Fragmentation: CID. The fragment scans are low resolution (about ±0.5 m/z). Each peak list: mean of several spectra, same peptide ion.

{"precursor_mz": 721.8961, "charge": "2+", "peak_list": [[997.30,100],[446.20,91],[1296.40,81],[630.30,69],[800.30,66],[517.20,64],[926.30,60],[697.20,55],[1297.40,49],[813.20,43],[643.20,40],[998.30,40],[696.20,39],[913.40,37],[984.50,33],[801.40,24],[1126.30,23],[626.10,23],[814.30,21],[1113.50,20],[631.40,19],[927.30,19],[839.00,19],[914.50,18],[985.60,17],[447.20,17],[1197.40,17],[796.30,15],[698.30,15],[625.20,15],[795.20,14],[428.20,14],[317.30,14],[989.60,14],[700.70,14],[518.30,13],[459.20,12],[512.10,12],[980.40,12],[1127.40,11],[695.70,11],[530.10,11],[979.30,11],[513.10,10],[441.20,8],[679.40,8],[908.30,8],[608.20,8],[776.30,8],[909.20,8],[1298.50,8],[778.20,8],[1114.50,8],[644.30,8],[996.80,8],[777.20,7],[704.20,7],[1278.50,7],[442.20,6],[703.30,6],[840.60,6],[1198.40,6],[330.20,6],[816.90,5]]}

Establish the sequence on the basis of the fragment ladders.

A precursor at m/z 721.8961 with charge 2+ means a neutral mass of 1441.778 Da.

y ladder, starting at 19.018 for water plus a proton, read from the C-terminus:
y(n) 317.30: +298.28 = an unresolved gap
y(n) 446.20: +128.90 = E
y(n) 517.20: +71.00 = A
y(n) 630.30: +113.10 = L/I
y(n) 800.30: +170.00 = tentatively A + V, or G + L/I, order unknown
y(n) 913.40: +113.10 = L/I
y(n) 984.50: +71.10 = A
y(n) 1113.50: +129.00 = E
MH+ - last y ion: 329.28 = an unresolved gap

b ladder, read from the N-terminal end, beginning with a proton (1.007):
b(n) 330.20: +329.19 = an unresolved gap
b(n) 459.20: +129.00 = E
b(n) 530.10: +70.90 = A
b(n) 643.20: +113.10 = L/I
b(n) 813.20: +170.00 = tentatively A + V, or G + L/I, order unknown
b(n) 926.30: +113.10 = L/I
b(n) 997.30: +71.00 = A
b(n) 1126.30: +129.00 = E
b(n) 1197.40: +71.10 = A
b(n) 1296.40: +99.00 = V
Going from the last b ion to the whole peptide (MH+ minus water): 128.37 = K/Q

So far the sequence reads <gap 329.19>EAL<gap 170.00>LAEAV(K/Q), with masses in place of the unread parts. Each L may be isoleucine.

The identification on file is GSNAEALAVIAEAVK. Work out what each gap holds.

The gap of 329.19 is GSNA, calculated 329.134.
The gap of 170.00 is AV, calculated 170.106.
Whole peptide: calculated 1441.778 Da, measured 1441.778.

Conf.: near certain
Ion assignments:
317.30  y3
330.20  b4
441.20  b5-H2O
446.20  y4
447.20  y4 isotope
459.20  b5
512.10  b6-H2O
517.20  y5
518.30  y5 isotope
530.10  b6
625.20  b7-H2O
626.10  b7-NH3
630.30  y6
631.40  y6 isotope
643.20  b7
644.30  b7 isotope
696.20  b8-H2O
697.20  b8-NH3
698.30  b8-NH3 isotope
795.20  b9-H2O
796.30  b9-NH3
800.30  y8
801.40  y8 isotope
813.20  b9
814.30  b9 isotope
908.30  b10-H2O
913.40  y9
914.50  y9 isotope
926.30  b10
927.30  b10 isotope
979.30  b11-H2O
980.40  b11-NH3
984.50  y10
985.60  y10 isotope
997.30  b11
998.30  b11 isotope
1113.50  y11
1114.50  y11 isotope
1126.30  b12
1127.40  b12 isotope
1197.40  b13
1198.40  b13 isotope
1278.50  b14-H2O
1296.40  b14
1297.40  b14 isotope